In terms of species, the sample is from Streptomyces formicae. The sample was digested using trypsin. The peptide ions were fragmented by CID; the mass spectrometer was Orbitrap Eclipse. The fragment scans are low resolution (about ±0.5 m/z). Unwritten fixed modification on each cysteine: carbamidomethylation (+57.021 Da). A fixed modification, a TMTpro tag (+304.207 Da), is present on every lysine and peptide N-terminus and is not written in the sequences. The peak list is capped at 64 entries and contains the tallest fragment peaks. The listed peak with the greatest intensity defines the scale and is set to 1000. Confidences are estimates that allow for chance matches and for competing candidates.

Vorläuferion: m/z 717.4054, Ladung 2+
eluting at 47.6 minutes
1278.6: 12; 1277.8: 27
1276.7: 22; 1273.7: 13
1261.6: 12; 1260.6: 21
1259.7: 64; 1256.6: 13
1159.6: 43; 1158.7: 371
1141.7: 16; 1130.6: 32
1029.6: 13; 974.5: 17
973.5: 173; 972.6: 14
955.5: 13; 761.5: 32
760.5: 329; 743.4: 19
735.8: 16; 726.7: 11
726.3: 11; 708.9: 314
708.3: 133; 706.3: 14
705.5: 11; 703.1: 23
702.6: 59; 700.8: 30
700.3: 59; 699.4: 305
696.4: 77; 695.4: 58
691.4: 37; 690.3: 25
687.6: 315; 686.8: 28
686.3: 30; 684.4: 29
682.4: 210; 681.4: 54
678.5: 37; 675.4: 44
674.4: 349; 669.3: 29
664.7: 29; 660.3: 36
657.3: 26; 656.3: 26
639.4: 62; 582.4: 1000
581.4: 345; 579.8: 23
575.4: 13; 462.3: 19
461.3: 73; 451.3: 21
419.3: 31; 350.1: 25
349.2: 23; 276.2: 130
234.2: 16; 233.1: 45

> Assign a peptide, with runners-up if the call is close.
  RPSDVLGETR (very high)

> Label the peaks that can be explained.
276.2	y2+
461.3	b1+
674.4	y6+
675.4	y6+ isotope
708.3	parent-H2O++
743.4	b4-NH3+
760.5	b4+
761.5	b4+ isotope
972.6	b6+
973.5	y9+
974.5	y9+ isotope
1158.7	b8+
1159.6	b8+ isotope
1259.7	b9+
1260.6	b9+ isotope